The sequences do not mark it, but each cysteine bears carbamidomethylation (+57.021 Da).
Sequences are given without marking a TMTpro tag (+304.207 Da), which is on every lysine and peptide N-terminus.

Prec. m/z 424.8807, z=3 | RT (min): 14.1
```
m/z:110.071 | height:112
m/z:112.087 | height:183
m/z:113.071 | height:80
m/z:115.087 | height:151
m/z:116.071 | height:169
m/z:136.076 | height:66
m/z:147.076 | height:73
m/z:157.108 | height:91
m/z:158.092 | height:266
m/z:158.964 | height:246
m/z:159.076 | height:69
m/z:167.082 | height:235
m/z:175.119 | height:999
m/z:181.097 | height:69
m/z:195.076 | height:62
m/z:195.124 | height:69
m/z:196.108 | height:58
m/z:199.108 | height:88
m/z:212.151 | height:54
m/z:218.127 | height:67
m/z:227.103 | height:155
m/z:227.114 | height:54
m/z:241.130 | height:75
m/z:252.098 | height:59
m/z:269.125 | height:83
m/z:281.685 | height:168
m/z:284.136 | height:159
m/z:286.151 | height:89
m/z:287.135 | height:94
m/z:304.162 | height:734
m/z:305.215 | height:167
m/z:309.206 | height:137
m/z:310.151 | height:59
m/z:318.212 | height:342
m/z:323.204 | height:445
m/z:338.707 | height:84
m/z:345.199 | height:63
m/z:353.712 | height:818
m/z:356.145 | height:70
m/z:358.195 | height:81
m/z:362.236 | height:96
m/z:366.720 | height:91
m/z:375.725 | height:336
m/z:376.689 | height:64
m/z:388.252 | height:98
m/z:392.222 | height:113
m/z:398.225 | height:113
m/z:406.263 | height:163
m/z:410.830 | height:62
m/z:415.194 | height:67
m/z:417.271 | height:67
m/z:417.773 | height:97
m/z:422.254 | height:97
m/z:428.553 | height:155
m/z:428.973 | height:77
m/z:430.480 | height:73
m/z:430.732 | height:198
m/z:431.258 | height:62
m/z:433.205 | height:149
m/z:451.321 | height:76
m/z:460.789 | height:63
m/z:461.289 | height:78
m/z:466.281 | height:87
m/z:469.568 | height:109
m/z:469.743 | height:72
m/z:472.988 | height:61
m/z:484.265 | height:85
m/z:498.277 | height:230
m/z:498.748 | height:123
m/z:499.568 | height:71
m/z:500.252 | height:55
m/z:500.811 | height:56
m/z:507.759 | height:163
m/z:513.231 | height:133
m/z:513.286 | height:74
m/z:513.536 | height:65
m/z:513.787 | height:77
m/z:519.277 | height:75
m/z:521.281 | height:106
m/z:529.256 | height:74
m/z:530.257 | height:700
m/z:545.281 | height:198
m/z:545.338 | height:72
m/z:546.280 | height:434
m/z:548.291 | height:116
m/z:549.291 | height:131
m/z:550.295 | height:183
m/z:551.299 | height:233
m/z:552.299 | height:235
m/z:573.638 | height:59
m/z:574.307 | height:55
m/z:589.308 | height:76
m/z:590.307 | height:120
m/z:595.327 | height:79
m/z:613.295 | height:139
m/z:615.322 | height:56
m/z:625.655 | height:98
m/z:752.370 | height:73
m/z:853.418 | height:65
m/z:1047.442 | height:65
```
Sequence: TRT(ph)PEER (prob. 0.99)
Elemental formula: C43[13C]7H87N14[15N]2O20P | Precursor mass error: +0.5 ppm | Matched intensity: 34% | Bonds covered: 6 of 6 | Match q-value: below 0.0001 | Precursor neutral mass: 1271.620 Da | Residues whose order the peaks leave open: none
Matched peaks:
112.087 → immonium R-NH3
157.108 → y1-H2O
158.092 → y1-NH3
175.119 → y1
281.685 → b2(2+)
286.151 → y2-H2O
287.135 → y2-NH3
304.162 → y2
305.215 → intact tag
323.204 → b3-H3PO4(2+)
356.145 → PEE internal
392.222 → parent-H3PO4(3+)
406.263 → b1
415.194 → y3-H2O
433.205 → y3
513.231 → y4-NH3
530.257 → y4
545.338 → b2-NH3
613.295 → y5-H3PO4

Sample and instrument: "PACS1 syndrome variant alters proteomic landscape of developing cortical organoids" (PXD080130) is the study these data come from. Species: Homo sapiens. Recorded for this sample: material: cortical organoids. Cleaved with trypsin. The mass spectrometer used was Orbitrap Fusion Lumos, with HCD as the fragmentation method.